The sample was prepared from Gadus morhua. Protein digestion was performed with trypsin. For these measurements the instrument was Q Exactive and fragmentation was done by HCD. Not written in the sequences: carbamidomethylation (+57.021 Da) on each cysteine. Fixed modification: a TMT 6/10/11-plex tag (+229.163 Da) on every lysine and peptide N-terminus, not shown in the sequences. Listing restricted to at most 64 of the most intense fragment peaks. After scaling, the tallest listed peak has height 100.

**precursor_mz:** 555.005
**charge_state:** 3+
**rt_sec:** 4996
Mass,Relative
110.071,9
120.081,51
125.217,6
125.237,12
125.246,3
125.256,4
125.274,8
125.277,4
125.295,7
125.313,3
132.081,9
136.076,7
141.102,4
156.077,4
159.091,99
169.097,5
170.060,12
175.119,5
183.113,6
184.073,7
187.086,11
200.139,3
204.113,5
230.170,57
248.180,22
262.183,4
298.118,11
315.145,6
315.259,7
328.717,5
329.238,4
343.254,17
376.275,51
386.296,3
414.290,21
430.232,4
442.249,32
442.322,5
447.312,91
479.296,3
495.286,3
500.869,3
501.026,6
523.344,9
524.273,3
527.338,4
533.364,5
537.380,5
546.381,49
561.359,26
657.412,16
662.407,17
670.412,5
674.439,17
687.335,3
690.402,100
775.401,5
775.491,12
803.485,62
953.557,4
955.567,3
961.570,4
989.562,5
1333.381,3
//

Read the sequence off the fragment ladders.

The precursor at m/z 555.005 with charge 3+ has a neutral mass of 1661.993 Da.

Beginning at water plus a proton (19.018), read the y ions from the C-terminus:
y1 376.275: +357.257 = K(+229.16)
y2 447.312: +71.037 = A
y3 546.381: +99.069 = V
y4 674.439: +128.058 = Q
Delta mass, final y ion to intact peptide (MH+): 988.56 = a stretch that the mass alone does not identify

In the b series, reading runs from the N-terminus and begins at a proton (1.007):
b1 343.254: +342.247 = L/I with the terminal +229.16
b2 414.290: +71.036 = A
b3 561.359: +147.069 = F
b4 690.402: +129.043 = E
b5 803.485: +113.083 = L/I
b6 989.562: +186.077 = W

The spectrum is assigned to LAFELWQVAK, calculated mass 1661.991 Da. These steps cannot tell L from I.

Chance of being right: 0.99
Fragment matches: 120.081 -> imm(F) | 159.091 -> imm(W) | 230.170 -> cleaved tag | 315.145 -> internal-WQ | 315.259 -> a1 | 343.254 -> b1 | 376.275 -> y1 | 386.296 -> a2 | 414.290 -> b2 | 447.312 -> y2 | 533.364 -> a3 | 546.381 -> y3 | 561.359 -> b3 | 657.412 -> y4-NH3 | 662.407 -> a4 | 674.439 -> y4 | 690.402 -> b4 | 775.491 -> a5 | 803.485 -> b5 | 961.570 -> a6 | 989.562 -> b6